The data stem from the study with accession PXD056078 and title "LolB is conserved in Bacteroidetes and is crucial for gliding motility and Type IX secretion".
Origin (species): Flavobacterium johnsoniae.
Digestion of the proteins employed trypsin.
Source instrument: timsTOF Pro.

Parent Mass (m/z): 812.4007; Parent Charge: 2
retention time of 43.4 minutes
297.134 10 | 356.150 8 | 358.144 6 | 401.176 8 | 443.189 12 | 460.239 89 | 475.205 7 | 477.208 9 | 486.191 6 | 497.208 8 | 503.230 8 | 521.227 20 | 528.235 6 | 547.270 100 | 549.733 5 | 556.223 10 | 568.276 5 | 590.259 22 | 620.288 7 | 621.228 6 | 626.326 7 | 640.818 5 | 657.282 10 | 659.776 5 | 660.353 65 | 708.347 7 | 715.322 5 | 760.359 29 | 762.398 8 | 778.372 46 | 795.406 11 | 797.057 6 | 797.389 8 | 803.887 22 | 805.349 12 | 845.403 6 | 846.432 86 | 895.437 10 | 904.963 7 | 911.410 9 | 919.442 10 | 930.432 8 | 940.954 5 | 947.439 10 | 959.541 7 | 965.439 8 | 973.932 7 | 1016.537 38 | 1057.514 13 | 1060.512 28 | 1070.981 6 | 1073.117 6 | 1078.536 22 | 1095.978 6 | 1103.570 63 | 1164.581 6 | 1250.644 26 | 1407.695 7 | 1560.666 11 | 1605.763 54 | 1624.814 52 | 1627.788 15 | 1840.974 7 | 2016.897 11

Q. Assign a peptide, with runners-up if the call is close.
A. TGNTFSGLWISPDTK (99%)

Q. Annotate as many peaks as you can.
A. y4 (460.24), y5 (547.27), b6-H2O (590.26), y6 (660.35), b8-H2O (760.36), b8 (778.37), prec-NH3^2 (803.89), y7 (846.43), y9 (1016.54), b10-NH3 (1060.51), y10 (1103.57), y11 (1250.64)

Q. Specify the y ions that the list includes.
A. y4, y5, y6, y7, y9, y10 and y11.

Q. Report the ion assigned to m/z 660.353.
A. For m/z 660.353, the assignment is y6: the last 6 residues (ISPDTK), charge 1+.

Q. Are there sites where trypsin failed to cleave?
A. There are none.